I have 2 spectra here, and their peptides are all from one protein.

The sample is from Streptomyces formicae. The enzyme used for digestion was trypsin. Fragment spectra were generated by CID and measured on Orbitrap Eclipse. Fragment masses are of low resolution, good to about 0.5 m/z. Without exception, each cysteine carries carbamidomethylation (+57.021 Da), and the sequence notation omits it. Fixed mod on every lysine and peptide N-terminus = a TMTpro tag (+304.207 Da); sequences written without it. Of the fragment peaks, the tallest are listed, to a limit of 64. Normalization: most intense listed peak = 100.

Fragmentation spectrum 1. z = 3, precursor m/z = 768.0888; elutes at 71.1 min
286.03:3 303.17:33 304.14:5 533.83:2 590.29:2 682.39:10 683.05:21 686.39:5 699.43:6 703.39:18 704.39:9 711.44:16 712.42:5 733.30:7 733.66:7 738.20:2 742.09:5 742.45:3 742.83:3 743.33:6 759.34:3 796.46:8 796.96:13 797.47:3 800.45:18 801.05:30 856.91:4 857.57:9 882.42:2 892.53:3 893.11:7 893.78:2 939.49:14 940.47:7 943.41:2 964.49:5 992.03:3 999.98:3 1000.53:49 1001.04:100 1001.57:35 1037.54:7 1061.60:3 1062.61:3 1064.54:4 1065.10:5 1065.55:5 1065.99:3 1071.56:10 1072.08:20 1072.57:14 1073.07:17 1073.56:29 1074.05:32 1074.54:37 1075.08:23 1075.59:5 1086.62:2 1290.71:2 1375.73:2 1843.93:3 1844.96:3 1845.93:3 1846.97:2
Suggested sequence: AGYDIDKLDIATDQR, almost certain, 99%
Annotation:
286.03 3 none
303.17 33 y2
304.14 5 none
533.83 2 none
590.29 2 y5
682.39 10 y9^2
683.05 21 none
686.39 5 none
699.43 6 none
703.39 18 y6
704.39 9 y6 13C
711.44 16 b4
712.42 5 b4 13C
733.30 7 none
733.66 7 none
738.20 2 none
742.09 5 none
742.45 3 none
742.83 3 b8^2
743.33 6 none
759.34 3 none
796.46 8 none
796.96 13 none
797.47 3 none
800.45 18 b9^2 or y7-H2O
801.05 30 none
856.91 4 b10^2
857.57 9 none
882.42 2 none
892.53 3 b11^2
893.11 7 none
893.78 2 none
939.49 14 b6
940.47 7 b6 13C
943.41 2 none
964.49 5 none
992.03 3 none
999.98 3 none
1000.53 49 none
1001.04 100 b13^2
1001.57 35 none
1037.54 7 none
1061.60 3 none
1062.61 3 none
1064.54 4 b14^2
1065.10 5 none
1065.55 5 none
1065.99 3 none
1071.56 10 none
1072.08 20 none
1072.57 14 none
1073.07 17 none
1073.56 29 none
1074.05 32 none
1074.54 37 none
1075.08 23 none
1075.59 5 none
1086.62 2 none
1290.71 2 none
1375.73 2 none
1843.93 3 none
1844.96 3 none
1845.93 3 none
1846.97 2 none

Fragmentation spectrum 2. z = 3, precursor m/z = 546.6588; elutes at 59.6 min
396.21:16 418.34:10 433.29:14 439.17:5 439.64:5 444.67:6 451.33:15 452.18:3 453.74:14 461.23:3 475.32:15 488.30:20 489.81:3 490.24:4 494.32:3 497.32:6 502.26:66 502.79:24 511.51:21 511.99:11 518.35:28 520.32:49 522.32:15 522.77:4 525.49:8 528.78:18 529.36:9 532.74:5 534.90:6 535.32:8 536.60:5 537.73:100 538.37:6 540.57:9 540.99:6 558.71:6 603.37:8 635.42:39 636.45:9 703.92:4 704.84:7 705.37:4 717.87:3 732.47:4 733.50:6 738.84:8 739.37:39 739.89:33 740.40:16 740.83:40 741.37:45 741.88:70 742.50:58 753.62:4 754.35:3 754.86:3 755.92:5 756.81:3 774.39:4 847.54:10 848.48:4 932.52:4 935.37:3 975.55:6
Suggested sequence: GWSRPDLAK, almost certain, 99%
Annotation:
396.21 16 b4^2
418.34 10 none
433.29 14 y1-H2O
439.17 5 none
439.64 5 none
444.67 6 none
451.33 15 y1
452.18 3 y1 13C
453.74 14 none
461.23 3 none
475.32 15 none
488.30 20 none
489.81 3 none
490.24 4 none
494.32 3 none
497.32 6 none
502.26 66 b6^2 or y6^2
502.79 24 none
511.51 21 none
511.99 11 none
518.35 28 none
520.32 49 a2
522.32 15 y2
522.77 4 none
525.49 8 none
528.78 18 none
529.36 9 none
532.74 5 none
534.90 6 none
535.32 8 none
536.60 5 none
537.73 100 none
538.37 6 none
540.57 9 none
540.99 6 none
558.71 6 none
603.37 8 none
635.42 39 y3
636.45 9 y3 13C
703.92 4 none
704.84 7 none
705.37 4 none
717.87 3 none
732.47 4 none
733.50 6 none
738.84 8 none
739.37 39 none
739.89 33 none
740.40 16 none
740.83 40 none
741.37 45 none
741.88 70 none
742.50 58 none
753.62 4 none
754.35 3 none
754.86 3 none
755.92 5 none
756.81 3 none
774.39 4 none
847.54 10 y5
848.48 4 y5 13C
932.52 4 none
935.37 3 none
975.55 6 none

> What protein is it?
Putative dipeptidase (KY5_3220c, A0A291Q9J8).

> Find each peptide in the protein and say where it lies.
AGYDIDKLDIATDQR (31-45), GWSRPDLAK (350-358).

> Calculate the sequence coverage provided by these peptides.
24/394 residues (6%).